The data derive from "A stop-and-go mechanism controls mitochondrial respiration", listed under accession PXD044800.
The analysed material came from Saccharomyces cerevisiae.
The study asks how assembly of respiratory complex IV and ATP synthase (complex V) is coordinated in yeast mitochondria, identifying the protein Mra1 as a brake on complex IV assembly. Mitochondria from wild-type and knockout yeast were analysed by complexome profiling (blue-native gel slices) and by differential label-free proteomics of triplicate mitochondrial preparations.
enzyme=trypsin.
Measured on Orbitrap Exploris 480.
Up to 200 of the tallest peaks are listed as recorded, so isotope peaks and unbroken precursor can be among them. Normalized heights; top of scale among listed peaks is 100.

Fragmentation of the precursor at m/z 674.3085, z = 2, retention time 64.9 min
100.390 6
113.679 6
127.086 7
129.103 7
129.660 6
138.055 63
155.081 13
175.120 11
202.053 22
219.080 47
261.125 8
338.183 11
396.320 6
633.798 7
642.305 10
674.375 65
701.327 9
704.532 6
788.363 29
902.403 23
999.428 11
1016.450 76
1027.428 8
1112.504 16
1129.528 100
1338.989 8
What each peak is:
175.12 y1 +R
338.18 y2 +Y
701.33 y5 +M(diox)SL
788.36 y6 +S
902.40 y7 +N
1016.45 y8 +N
1129.53 y9 +L
219.08 b2 +AM(ox)
999.43 y8-17
1112.50 y9-17
155.08 b2-64
642.31 precursor-64^2+
261.13 internal M(ox)L
First choice: AM(ox)LNNSM(diox)SLYR (highly likely)
PTMs: oxidation on M2 and dioxidation on M7
Elemental formula: C54H90N16O20S2
Precursor error: +4.9 ppm
Share of listed intensity explained: 63%
Cleavages seen: 7 of 10
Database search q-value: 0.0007
From protein: Succinate dehydrogenase [ubiquinone] iron-sulfur subunit, mitochondrial (SDH2, P21801)
Species: Saccharomyces cerevisiae
Residues whose order the peaks leave open: A1-M2, M7-L9